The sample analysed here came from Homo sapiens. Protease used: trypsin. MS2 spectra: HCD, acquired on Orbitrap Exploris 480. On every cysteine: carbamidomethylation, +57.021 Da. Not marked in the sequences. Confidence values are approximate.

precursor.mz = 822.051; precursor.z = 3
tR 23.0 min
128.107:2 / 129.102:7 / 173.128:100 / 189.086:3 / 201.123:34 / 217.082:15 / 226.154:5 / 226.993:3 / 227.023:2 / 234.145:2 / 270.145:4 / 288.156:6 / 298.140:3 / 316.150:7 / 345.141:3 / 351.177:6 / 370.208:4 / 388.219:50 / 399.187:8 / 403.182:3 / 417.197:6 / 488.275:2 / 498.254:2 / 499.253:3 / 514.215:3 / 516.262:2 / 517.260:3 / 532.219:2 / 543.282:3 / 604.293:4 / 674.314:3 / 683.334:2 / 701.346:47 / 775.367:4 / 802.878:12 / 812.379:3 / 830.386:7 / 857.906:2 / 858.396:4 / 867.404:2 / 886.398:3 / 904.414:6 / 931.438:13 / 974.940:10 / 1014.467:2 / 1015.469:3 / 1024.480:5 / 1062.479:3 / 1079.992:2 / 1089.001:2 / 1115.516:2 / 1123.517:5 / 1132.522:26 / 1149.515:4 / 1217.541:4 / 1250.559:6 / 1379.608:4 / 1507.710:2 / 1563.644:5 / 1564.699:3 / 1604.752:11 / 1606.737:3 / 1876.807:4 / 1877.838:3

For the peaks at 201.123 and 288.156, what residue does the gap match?
The gap amounts to 87.033; the matching residue is serine (S) at residue mass 87.032.

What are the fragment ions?
m/z 234.145: y2 +SK
m/z 388.219: y4 +PG
m/z 517.260: y5 +E
m/z 604.293: y6 +S
m/z 701.346: y7 +P
m/z 351.177: y7^2
m/z 830.386: y8 +E
m/z 931.438: y9 +T
m/z 1062.479: y10 +M
m/z 1149.515: y11 +S
m/z 1250.559: y12 +T
m/z 1379.608: y13 +E
m/z 1507.710: y14 +K
m/z 1604.752: y15 +P
m/z 802.878: y15^2
m/z 974.940: y18^2 +SEQ
m/z 1024.480: y19^2 +V
m/z 1089.001: y20^2 +E
m/z 1132.522: y21^2 +S
m/z 201.123: b2 +TV
m/z 288.156: b3 +S
m/z 417.197: b4 +E
m/z 516.262: b5 +V
m/z 543.282: b10^2
m/z 129.102: y1-H2O
m/z 370.208: y4-H2O
m/z 499.253: y5-H2O
m/z 683.334: y7-H2O
m/z 812.379: y8-H2O
m/z 857.906: y16-H2O^2
m/z 858.396: y16-NH3^2
m/z 1015.469: y19-H2O^2
m/z 1079.992: y20-H2O^2
m/z 1123.517: y21-H2O^2
m/z 270.145: b3-H2O
m/z 399.187: b4-H2O
m/z 498.254: b5-H2O
m/z 173.128: a2
m/z 488.275: a5
m/z 189.086: internal TS
m/z 217.082: internal SE
m/z 226.154: internal PK
m/z 298.140: internal VSE-H2O
m/z 316.150: internal VSE
m/z 345.141: internal SEQ
m/z 403.182: internal SEVS
m/z 674.314: internal PKETSM

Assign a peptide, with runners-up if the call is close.
TVSEVSEQPKETSMTEPSEPGSK (prob. 0.99)